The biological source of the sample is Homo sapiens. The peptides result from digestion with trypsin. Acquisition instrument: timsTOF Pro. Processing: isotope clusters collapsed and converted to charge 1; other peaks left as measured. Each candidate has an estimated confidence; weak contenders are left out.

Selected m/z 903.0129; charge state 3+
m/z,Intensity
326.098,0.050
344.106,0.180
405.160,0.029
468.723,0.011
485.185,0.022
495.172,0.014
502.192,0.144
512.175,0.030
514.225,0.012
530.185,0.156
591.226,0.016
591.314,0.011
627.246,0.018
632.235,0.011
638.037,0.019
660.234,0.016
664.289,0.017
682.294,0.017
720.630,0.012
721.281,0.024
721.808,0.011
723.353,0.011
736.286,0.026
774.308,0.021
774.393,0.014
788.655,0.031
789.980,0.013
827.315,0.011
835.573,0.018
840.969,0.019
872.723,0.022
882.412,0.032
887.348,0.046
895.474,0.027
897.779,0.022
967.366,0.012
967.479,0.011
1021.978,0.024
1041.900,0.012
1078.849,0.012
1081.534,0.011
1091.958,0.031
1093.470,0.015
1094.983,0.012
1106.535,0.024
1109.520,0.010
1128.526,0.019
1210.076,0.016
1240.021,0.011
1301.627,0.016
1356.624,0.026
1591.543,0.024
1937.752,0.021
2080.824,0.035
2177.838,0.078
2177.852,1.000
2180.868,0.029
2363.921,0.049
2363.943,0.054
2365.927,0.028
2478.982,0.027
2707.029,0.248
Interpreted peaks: 736.286 -> y6; 514.225 -> y8^2; 664.289 -> y10^2; 721.808 -> y11^2; 887.348 -> y14^2; 967.366 -> y15^2; 2080.824 -> y16; 2177.852 -> y17; 2363.921 -> y18; 2478.982 -> y19; 344.106 -> b3; 530.185 -> b4; 627.246 -> b5; 774.308 -> b6; 326.098 -> b3-18; 512.175 -> b4-18; 502.192 -> a4; 2707.029 -> parent; 405.160 -> internal-PFC(cam)
Hits:
1. (+26)-DSDWPFC(cam)SDEDWNYKC(cam)PSGC(cam)R	0.85
Mods: an acetaldehyde adduct on the N-terminus, carbamidomethylation on C7, carbamidomethylation on C16 and carbamidomethylation on C20
Source protein: Fibrinogen alpha chain (FGA, P02671)
Observed mass: 2706.017 Da
Stretches of unproven order: D1-S2, S8-E10, W12-N13, Y14-K15, C16-R21